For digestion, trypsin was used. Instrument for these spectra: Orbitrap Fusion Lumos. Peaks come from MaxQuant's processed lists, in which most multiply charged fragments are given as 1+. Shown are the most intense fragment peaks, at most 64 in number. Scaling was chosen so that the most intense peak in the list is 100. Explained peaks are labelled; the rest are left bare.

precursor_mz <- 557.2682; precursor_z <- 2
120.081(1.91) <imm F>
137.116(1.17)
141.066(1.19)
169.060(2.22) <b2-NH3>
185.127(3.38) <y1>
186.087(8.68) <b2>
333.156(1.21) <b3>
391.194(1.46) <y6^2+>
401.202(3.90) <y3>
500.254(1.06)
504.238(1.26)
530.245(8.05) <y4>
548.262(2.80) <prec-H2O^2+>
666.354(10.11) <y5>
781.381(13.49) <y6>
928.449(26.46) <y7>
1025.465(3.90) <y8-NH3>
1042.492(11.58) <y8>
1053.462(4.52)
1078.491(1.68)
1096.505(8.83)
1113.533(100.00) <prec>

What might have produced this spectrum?
1. ANFDK[Label:13C(6)15N(2)]ESER[Label:13C(6)15N(4)], 99%